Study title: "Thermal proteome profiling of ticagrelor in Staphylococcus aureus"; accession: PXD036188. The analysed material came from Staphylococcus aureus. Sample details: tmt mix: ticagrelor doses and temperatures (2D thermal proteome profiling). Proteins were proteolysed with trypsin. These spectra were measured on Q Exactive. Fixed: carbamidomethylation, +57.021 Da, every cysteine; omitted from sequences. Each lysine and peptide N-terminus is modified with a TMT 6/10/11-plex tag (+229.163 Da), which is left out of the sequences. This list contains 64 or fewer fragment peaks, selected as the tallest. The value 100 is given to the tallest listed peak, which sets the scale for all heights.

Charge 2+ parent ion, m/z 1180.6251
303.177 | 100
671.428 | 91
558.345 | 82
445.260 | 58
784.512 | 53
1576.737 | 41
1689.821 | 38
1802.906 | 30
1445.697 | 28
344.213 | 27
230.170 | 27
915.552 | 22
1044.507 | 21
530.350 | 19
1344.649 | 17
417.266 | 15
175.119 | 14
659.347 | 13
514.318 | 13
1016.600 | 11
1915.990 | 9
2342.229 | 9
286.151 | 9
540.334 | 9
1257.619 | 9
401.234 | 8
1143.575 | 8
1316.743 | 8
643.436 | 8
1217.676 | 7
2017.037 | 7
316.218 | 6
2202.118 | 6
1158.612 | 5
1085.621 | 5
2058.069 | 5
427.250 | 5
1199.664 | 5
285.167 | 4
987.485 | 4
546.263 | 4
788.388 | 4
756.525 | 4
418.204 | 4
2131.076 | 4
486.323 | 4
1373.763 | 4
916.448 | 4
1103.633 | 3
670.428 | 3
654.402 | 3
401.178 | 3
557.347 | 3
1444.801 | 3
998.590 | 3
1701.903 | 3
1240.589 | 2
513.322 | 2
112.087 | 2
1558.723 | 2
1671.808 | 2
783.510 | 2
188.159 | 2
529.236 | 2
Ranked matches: {"NTIIIMTSNVGAQELQDQR": "99%"}
Modified residues: only the fixed ones
Elemental formula: C96[13C]4H171N28[15N]O34S
Precursor error: -0.5 ppm
Neutral mass: 2359.236 Da
Labelled peaks:
303.177 | 100 y2+
671.428 | 91 b4+
558.345 | 82 b3+
445.260 | 58 b2+
784.512 | 53 b5+
1576.737 | 41 y14+
1689.821 | 38 y15+
1802.906 | 30 y16+
1445.697 | 28 y13+
344.213 | 27 b1+
230.170 | 27 tag ion
915.552 | 22 b6+
1044.507 | 21 y9+
530.350 | 19 a3+
1344.649 | 17 y12+
417.266 | 15 a2+
175.119 | 14 y1+
659.347 | 13 y5+
514.318 | 13 n/a
1016.600 | 11 b7+
1915.990 | 9 y17+
2342.229 | 9 n/a
286.151 | 9 y2-NH3+
540.334 | 9 b3-H2O+
1257.619 | 9 y11+
401.234 | 8 n/a
1143.575 | 8 y10+
1316.743 | 8 b10+
643.436 | 8 a4+
1217.676 | 7 b9+
2017.037 | 7 y18+
316.218 | 6 a1+
2202.118 | 6 n/a
1158.612 | 5 n/a
1085.621 | 5 b8-H2O+
2058.069 | 5 b17+
427.250 | 5 b2-H2O+
1199.664 | 5 b9-H2O+
285.167 | 4 y2-H2O+
987.485 | 4 y8+
546.263 | 4 y4+
788.388 | 4 y6+
756.525 | 4 n/a
418.204 | 4 y3+
2131.076 | 4 n/a
486.323 | 4 n/a
1373.763 | 4 b11+
916.448 | 4 y7+
1103.633 | 3 b8+
670.428 | 3 n/a
654.402 | 3 b4-NH3+
401.178 | 3 y3-NH3+
557.347 | 3 n/a
1444.801 | 3 b12+
998.590 | 3 b7-H2O+
1701.903 | 3 b14+
1240.589 | 2 y11-NH3+
513.322 | 2 n/a
112.087 | 2 imm(R-NH3)
1558.723 | 2 y14-H2O+
1671.808 | 2 y15-H2O+
783.510 | 2 n/a
188.159 | 2 n/a
529.236 | 2 y4-NH3+